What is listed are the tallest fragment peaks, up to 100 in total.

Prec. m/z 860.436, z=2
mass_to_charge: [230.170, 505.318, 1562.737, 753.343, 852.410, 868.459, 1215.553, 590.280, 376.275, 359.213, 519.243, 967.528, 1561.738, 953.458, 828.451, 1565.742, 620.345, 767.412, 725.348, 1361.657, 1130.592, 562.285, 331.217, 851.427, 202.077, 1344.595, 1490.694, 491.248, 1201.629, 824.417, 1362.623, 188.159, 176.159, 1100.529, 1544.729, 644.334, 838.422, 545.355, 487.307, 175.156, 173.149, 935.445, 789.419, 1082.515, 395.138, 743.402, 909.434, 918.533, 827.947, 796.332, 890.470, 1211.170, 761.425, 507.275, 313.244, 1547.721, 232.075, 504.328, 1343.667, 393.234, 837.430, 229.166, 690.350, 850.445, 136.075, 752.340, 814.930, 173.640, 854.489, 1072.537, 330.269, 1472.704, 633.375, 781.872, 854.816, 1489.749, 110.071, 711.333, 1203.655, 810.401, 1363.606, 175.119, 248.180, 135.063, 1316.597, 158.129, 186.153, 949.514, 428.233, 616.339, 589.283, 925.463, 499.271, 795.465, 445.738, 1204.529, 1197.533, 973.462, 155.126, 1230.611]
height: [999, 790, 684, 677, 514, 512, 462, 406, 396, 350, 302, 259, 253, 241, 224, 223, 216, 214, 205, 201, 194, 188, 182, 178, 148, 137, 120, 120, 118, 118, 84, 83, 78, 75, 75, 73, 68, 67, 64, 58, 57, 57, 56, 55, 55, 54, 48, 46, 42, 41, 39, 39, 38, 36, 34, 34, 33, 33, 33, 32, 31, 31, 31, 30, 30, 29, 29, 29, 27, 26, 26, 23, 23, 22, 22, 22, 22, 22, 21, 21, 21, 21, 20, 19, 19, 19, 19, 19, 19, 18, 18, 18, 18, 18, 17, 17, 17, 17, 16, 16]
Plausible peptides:
- (tmt)-EC(cam)AYVTFDEK(tmt): confident, 99%
PTMs: a TMT 6/10/11-plex tag on the N-terminus, carbamidomethylation on C2 and a TMT 6/10/11-plex tag on K10 | Molecular formula: C71[13C]8H120N14[15N]2O24S | Calculated monoisotopic mass: 1718.8591 Da | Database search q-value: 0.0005 | Precursor neutral mass: 1718.857 Da
Assignments: tag ion at 230.170, y2 at 505.318, b4 at 753.343, b5 at 852.410, y5 at 868.459, b8 at 1215.553, b3 at 590.280, y1 at 376.275, b1 at 359.213, b2 at 519.243, y6 at 967.528, b6 at 953.458, y3 at 620.345, y4 at 767.412, a4 at 725.348, y9 at 1361.657, y7 at 1130.592, a3 at 562.285, a1 at 331.217, precursor-H2O++ at 851.427, b9 at 1344.595, a2 at 491.248, y8 at 1201.629, a5 at 824.417, b7 at 1100.529, y2-H2O at 487.307, b6-H2O at 935.445, b7-H2O at 1082.515, int. C(cam)AY at 395.138, int. C(cam)A at 232.075, y5-H2O at 850.445, Y immonium at 136.075, a7 at 1072.537, a9 at 1316.597, y6-H2O at 949.514, a6 at 925.463, b8-H2O at 1197.533

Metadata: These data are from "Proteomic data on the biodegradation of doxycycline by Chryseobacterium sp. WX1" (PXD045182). Sample source (organism): Chryseobacterium sp. P567. Experimental condition: strain: WX1; material: cells; time: 24 h; medium: doxycycline degradation medium. enzyme=trypsin. How were the spectra acquired? On Orbitrap Exploris 480, using HCD.